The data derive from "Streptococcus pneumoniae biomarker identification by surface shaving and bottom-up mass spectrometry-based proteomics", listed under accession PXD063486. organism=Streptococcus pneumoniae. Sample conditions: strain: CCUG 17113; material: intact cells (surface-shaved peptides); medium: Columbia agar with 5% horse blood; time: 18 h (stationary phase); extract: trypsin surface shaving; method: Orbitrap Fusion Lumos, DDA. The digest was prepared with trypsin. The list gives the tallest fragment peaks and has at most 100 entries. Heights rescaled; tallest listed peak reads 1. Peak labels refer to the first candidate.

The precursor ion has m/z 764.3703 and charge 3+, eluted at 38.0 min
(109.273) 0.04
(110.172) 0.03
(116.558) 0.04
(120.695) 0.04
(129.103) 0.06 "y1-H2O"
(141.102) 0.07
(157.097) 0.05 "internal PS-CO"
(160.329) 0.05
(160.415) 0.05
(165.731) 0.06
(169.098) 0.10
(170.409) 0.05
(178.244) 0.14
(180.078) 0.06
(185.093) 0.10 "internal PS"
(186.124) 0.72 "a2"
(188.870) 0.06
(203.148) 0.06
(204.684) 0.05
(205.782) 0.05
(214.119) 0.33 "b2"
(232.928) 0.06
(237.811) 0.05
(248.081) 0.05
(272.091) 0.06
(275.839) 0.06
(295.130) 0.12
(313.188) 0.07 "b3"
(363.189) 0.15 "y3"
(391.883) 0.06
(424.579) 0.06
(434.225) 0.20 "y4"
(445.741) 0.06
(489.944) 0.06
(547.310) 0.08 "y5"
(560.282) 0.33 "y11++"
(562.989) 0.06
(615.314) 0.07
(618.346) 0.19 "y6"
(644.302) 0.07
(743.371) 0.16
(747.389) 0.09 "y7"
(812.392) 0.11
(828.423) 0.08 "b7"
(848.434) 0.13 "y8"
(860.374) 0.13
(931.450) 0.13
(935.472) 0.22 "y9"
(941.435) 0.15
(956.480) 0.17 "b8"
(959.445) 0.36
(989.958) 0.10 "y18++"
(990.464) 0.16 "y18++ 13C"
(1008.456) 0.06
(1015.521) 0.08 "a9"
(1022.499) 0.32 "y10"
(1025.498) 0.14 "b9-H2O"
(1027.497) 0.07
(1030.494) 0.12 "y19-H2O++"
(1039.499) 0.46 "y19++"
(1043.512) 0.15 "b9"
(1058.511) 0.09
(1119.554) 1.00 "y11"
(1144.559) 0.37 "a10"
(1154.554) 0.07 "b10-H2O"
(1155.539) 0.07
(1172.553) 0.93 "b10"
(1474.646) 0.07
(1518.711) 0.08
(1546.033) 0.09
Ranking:
1) NVVERTEQSEPSSTEAIASEK, 99%
Modifications: none
Calculated monoisotopic mass: 2290.0925 Da
Mass error: -1.5 ppm
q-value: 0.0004
Order not shown by the fragments: N1-V2, E4-E7, S19-K21